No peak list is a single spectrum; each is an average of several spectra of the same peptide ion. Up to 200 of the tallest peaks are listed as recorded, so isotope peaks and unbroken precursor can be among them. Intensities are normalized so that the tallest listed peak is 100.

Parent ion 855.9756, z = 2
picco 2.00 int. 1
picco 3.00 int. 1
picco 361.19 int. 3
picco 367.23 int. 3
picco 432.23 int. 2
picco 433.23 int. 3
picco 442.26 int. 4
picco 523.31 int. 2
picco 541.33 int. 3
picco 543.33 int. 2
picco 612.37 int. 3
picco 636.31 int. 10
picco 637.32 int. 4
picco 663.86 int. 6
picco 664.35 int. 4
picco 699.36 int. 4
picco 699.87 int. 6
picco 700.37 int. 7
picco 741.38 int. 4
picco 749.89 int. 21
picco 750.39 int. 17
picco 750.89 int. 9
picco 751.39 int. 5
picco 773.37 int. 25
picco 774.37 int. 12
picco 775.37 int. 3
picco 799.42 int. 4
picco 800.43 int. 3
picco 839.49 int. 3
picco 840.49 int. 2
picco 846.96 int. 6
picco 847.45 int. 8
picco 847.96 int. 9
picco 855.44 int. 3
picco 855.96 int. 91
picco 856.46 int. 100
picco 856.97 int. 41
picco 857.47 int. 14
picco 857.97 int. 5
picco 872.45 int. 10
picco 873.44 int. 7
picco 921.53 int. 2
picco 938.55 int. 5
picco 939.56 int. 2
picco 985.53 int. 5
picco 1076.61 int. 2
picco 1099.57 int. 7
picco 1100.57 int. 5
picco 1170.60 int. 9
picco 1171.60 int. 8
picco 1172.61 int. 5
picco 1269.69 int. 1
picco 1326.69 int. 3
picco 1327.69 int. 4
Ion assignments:
361.19: y2
432.23: y3
636.31: y5
773.37: y6
872.45: y7
985.53: y8
1099.57: y9
1170.60: y10
1269.69: y11
1326.69: y12
663.86: y12^2+
699.36: y13^2+
749.89: y14^2+
799.42: y15^2+
442.26: b5
541.33: b6
612.37: b7
839.49: b9
938.55: b10
741.38: y14-NH3^2+
367.23: b4-H2O
523.31: b6-H2O
921.53: b10-NH3
846.96: precursor-H2O^2+
847.45: precursor-NH3^2+
855.96: precursor^2+
637.32: y5 isotope
664.35: y12^2+ isotope
699.87: y13^2+ isotope
700.37: y13^2+ 2nd isotope
750.39: y14^2+ isotope
750.89: y14^2+ 2nd isotope
751.39: y14^2+ 3rd isotope
774.37: y6 isotope
775.37: y6 2nd isotope
840.49: b9 isotope
847.96: precursor-NH3^2+ isotope
856.46: precursor^2+ isotope
856.97: precursor^2+ 2nd isotope
857.47: precursor^2+ 3rd isotope
873.44: y7 isotope
939.56: b10 isotope
1100.57: y9 isotope
1171.60: y10 isotope
1172.61: y10 2nd isotope
1327.69: y12 isotope
Proposed peptide: LVTAGVANLVHGFAWR
Confidence: 0.99
Close rivals: none
Modifications: none; Theoretical neutral mass: 1709.9366 Da; Backbone bonds with an ion: 13 of 15; From protein: Trimethyltridecatetraene synthase (CYP92C6, A0A1D6F9Y9); Taxon: Zea mays

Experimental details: The biological source of the sample is Zea mays. Fragment ions were generated by CID.